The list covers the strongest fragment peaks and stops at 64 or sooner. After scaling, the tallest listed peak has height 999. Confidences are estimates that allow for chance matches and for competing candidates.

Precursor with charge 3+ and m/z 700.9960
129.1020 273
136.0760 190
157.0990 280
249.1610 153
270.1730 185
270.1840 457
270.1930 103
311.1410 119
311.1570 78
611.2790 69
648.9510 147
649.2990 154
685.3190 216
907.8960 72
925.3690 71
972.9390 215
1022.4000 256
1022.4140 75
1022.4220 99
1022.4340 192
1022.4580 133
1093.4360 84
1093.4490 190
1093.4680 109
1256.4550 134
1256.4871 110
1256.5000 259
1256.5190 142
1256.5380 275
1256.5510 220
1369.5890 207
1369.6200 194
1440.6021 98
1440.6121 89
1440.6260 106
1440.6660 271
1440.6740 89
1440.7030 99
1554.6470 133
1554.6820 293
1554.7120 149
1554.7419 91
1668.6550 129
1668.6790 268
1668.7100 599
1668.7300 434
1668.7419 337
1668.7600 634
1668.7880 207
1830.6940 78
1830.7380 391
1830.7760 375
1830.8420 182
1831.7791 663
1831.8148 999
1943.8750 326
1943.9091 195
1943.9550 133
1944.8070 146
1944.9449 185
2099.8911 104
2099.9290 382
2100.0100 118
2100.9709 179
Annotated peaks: y7 = 925.3690, y8 +P = 1022.4220, y9 +A = 1093.4680, y10 +Y = 1256.5190, y11 +I = 1369.6200, y11^2 = 685.3190, y12 +A = 1440.6660, y13 +N = 1554.6820, y14 +N = 1668.7300, y15 +Y = 1831.7791, y16^2 +L = 972.9390, y17^2 +V = 1022.4580, b2 +GV = 157.0990, b3 +L = 270.1840, y15-NH3^2 = 907.8960, a2 = 129.1020, parent = 2100.9709, Y immonium = 136.0760
Rank 1: GVLYNNAIYAPHWNM[Oxidation]NAH, 95%
Modified residues: oxidation on M15
Share of listed intensity explained: 31%
Backbone bonds with an ion: 11 of 17
Neutral mass: 2099.966 Da
Peptide ends: one end was not made by the enzyme

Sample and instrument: Species sampled: Gossypium hirsutum. The sample: material: cottonseed meal protein isolate; treatment: gossypol removal (phosphoric acid in ethanol). Digested with trypsin. Instrument for these spectra: TripleTOF 6600.